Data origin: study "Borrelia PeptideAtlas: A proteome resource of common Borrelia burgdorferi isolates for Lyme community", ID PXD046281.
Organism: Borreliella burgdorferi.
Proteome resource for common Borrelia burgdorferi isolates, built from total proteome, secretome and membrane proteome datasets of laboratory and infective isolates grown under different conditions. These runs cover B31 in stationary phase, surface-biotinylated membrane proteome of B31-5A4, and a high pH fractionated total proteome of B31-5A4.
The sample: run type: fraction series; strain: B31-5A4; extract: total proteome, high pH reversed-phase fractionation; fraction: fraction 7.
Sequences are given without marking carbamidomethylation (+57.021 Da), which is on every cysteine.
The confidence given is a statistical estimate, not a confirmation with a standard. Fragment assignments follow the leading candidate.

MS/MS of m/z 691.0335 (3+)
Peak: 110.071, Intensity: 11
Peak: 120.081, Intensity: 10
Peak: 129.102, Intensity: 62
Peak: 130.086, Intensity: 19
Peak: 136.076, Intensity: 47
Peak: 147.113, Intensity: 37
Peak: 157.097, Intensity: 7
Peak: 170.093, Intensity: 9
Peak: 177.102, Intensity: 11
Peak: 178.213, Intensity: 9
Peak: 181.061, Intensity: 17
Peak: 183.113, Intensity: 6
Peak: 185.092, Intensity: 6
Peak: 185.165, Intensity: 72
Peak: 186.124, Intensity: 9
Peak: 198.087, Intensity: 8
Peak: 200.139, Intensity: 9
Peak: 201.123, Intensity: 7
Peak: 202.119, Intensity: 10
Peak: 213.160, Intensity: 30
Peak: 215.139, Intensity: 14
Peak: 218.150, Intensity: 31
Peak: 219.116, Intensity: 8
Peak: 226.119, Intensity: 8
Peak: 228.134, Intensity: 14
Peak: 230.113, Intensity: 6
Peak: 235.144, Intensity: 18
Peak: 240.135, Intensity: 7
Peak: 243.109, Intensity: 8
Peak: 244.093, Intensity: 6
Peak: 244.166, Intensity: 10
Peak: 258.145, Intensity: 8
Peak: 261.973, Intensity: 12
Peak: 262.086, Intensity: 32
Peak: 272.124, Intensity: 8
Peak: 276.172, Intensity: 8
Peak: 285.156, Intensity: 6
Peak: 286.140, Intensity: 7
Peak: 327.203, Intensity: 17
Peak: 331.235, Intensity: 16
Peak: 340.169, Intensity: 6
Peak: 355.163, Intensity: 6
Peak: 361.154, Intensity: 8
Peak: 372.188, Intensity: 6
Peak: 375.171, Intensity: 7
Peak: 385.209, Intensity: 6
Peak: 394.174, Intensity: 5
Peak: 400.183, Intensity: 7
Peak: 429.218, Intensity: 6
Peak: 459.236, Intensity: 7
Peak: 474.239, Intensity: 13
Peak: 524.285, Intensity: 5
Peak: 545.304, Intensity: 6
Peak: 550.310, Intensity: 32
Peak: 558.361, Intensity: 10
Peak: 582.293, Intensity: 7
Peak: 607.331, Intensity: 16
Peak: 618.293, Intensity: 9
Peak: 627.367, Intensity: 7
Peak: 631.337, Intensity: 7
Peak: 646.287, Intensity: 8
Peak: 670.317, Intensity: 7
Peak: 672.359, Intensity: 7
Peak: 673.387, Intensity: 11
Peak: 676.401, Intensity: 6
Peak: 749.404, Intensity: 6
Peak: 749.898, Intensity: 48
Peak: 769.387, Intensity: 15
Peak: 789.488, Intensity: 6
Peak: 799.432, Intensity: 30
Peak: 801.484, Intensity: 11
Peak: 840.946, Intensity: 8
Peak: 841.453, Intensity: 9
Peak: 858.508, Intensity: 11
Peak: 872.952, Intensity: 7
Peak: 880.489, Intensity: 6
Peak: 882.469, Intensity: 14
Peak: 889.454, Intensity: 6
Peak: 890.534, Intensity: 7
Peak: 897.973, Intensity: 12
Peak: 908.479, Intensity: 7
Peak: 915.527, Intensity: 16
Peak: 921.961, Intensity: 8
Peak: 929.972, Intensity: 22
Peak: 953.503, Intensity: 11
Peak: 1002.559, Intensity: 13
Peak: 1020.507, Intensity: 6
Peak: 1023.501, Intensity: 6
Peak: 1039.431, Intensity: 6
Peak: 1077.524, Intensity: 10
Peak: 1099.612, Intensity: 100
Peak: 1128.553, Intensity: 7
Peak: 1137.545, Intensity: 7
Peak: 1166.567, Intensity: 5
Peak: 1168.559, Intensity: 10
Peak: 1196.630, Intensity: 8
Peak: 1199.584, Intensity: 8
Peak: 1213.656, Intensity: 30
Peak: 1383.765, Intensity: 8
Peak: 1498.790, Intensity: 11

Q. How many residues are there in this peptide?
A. Peptide length = 19 residues.

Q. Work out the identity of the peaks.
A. 129.102 (y1-H2O), 130.086 (y1-NH3), 147.113 (y1), 157.097 (int PS-CO), 185.092 (int PS), 185.165 (a2), 200.139 (y2-H2O), 201.123 (y2-NH3), 213.160 (b2), 218.150 (y2), 228.134 (int LN), 244.093 (int DQ), 262.086 (int NM(+15.99)), 272.124 (int VN(+0.98)G), 285.156 (int GLN), 286.140 (int N(+0.98)GL), 327.203 (b3), 331.235 (y3), 361.154 (int NM(+15.99)V), 372.188 (int KDQ), 375.171 (int LNM(+15.99)), 385.209 (int VN(+0.98)GL), 400.183 (int N(+0.98)GLN), 474.239 (b4), 550.310 (y10++), 558.361 (y5), 607.331 (y11++), 670.317 (b6-H2O), 673.387 (y6), 749.898 (y14++), 799.432 (y15++), 801.484 (y7), 840.946 (y16-CH4SO++), 841.453 (y16-CH4SO++ iso1), 872.952 (y16++), 897.973 (y17-CH4SO++), 908.479 (b9-CH4SO), 915.527 (y8), 929.972 (y17++), 1002.559 (y9), 1099.612 (y10), 1196.630 (y11-NH3), 1213.656 (y11), 1383.765 (y13), 1498.790 (y14)

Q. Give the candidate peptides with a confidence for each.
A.
* VLNM(+15.99)VN(+0.98)GLNPSNKDQVLAK: 0.99